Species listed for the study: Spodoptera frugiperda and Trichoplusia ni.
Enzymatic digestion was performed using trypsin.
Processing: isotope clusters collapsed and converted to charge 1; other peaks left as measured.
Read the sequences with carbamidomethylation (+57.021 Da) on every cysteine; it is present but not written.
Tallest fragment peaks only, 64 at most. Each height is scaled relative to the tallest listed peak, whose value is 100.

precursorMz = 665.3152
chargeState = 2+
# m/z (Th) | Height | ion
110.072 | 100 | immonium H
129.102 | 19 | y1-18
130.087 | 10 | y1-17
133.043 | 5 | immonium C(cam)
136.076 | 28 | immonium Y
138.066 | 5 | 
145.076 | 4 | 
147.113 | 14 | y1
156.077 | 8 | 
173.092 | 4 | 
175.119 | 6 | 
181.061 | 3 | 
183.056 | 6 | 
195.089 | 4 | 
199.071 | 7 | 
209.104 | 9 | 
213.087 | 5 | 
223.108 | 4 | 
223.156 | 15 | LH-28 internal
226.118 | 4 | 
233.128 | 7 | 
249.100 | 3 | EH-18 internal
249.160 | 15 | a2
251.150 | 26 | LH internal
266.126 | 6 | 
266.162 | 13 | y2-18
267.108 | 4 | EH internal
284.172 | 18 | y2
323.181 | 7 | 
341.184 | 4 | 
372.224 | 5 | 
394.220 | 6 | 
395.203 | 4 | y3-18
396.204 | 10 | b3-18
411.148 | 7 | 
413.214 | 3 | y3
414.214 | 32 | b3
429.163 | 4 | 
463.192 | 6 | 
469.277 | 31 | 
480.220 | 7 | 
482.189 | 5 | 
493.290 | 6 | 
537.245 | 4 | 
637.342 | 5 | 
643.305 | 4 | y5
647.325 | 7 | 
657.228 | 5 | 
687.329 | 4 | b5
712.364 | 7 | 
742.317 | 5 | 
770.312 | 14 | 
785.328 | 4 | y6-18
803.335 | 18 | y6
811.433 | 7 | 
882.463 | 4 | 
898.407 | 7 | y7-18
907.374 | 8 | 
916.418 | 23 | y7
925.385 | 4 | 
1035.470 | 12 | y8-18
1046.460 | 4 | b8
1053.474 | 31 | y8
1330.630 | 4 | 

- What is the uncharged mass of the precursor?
  Evaluating 2 × (m/z − 1.00728) gives 1328.616 Da.

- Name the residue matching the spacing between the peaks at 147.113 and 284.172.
  Spacing 137.059 -> histidine (H), residue mass 137.059.

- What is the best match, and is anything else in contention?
  YLHLCTEEHK
Certainty: high

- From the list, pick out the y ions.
  y1, y2, y3, y5, y6, y7 and y8.

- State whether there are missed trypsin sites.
  Missed sites: 0.

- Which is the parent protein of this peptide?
  Mitochondrial potassium channel (LOC118280427, A0A9R0ESN5, Spodoptera frugiperda), residues 122 to 131 (other genes whose proteins hold it: 2).

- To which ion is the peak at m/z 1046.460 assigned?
  You are looking at b8 at m/z 1046.460, which corresponds to the first 8 residues (YLHLCTEE), charge 1+.